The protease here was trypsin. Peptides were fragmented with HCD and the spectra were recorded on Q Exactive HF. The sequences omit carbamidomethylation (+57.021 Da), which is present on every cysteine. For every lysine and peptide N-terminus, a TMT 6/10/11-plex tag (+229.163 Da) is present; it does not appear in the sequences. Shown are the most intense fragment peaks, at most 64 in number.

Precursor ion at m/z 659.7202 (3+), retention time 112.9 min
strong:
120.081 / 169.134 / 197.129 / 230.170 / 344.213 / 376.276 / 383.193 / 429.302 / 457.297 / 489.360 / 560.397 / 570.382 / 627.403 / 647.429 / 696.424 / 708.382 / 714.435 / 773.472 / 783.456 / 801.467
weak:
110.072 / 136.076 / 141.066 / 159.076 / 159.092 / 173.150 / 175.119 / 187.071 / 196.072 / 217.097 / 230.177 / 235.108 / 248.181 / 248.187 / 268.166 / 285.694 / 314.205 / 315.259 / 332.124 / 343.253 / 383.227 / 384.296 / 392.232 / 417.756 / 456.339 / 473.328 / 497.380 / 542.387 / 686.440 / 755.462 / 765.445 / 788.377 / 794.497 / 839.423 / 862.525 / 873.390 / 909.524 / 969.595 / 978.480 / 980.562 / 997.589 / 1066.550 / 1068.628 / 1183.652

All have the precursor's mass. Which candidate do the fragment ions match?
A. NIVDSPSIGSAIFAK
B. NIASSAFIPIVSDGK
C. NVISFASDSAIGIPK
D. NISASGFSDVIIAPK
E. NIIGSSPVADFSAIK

E, sequence NIIGSSPVADFSAIK.

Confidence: 99%
Fragment ions: y1 = 376.276 | Imm-F = 120.081 | y2 = 489.360 | b2 = 457.297 | b6-H2O = 783.456 | b6 = 801.467 | tag ion = 230.170 | y4 = 647.429 | b3 = 570.382 | internal PV-CO = 169.134 | y3 = 560.397 | b5 = 714.435 | b1 = 344.213 | b4 = 627.403 | internal PVAD = 383.193 | internal PV = 197.129 | b5-H2O = 696.424 | a2 = 429.302 | a6 = 773.472 | internal FS = 235.108 | y5 = 794.497 | b10 = 1183.652 | b8 = 997.589 | a5 = 686.440 | y6 = 909.524 | internal FS-H2O = 217.097 | internal PVA = 268.166 | y7 = 980.562 | internal SA = 159.076 | b9 = 1068.628 | internal AD = 187.071 | a3 = 542.387 | a8 = 969.595 | internal SA-H2O = 141.066